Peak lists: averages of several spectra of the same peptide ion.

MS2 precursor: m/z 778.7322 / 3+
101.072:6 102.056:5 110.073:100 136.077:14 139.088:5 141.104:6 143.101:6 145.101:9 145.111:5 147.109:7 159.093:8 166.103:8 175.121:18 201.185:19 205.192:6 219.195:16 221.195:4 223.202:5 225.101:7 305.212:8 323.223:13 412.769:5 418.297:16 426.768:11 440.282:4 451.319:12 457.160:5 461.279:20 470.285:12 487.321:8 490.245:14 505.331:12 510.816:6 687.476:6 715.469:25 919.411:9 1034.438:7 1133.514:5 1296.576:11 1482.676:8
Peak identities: 175.121 [y1 +R] | 490.245 [y3 +WE] | 919.411 [y6 +QWD] | 1034.438 [y7 +D] | 1133.514 [y8 +V] | 1296.576 [y9 +Y] | 1482.676 [y11 +SV] | 418.297 [b1 +(itraq8)-L] | 505.331 [b2 +S] | 715.469 [b4 +PL] | 426.768 [b5²⁺ +H] | 470.285 [b6²⁺ +S] | 487.321 [b2-H2O] | 461.279 [b6-H2O²⁺] | 510.816 [b7-H2O²⁺] | 687.476 [a4] | 225.101 [int HS] | 101.072 [imm Q] | 102.056 [imm E] | 110.073 [imm H] | 136.077 [imm Y] | 159.093 [imm W] | 305.212 [cleaved tag]
Likeliest peptide: (itraq8)-LSPLHSVYVDQWDWER (confidence 99%)
Chemical formula: C101[13C]7H156N27[15N]O30; Cleavages seen: 11 of 15; Source protein: Aspartate--ammonia ligase (asnA, P00963); Position in protein: 106-121

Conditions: Species of origin: Escherichia coli. The method of fragmentation was HCD.